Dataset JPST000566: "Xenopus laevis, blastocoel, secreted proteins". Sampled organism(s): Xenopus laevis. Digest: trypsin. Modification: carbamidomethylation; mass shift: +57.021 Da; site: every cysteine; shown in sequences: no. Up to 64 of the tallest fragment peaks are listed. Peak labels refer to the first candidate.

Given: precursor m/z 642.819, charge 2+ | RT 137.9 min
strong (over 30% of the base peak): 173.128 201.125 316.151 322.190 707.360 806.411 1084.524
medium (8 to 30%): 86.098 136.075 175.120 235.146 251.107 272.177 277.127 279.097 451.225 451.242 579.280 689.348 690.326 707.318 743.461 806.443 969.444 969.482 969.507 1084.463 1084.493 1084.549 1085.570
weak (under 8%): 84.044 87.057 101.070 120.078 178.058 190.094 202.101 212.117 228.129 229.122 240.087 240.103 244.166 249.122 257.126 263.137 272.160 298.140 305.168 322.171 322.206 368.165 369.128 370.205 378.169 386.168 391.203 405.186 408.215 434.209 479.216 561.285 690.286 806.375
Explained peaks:
84.044 → imm. E-H2O
86.098 → imm. L/I
101.070 → imm. Q
120.078 → imm. F
136.075 → imm. Y
173.128 → a2
175.120 → y1
201.125 → b2
229.122 → int. LD
235.146 → int. YV-CO
251.107 → int. DY-CO
257.126 → int. QQ
263.137 → int. YV
279.097 → int. DY
298.140 → b3-H2O
305.168 → y2-NH3
316.151 → b3
322.190 → y2
378.169 → int. DYV
386.168 → int. QQE
391.203 → int. YVQ
434.209 → y3-NH3
451.225 → y3
479.216 → b4
561.285 → y4-H2O
579.280 → y4
689.348 → y5-H2O
690.326 → y5-NH3
707.360 → y5
806.411 → y6
969.482 → y7
1084.493 → y8
Possible identities:
* SLDYVQQEFR, almost certain, 99%
Modifications: none
Chemical formula: C57H85N15O19
Matched intensity: 64%
Bonds covered: 8 of 9
Protein match: Tetraspanin (cd63l.L, A0JPH8)
Taxon: Xenopus laevis
Observed mass: 1283.623 Da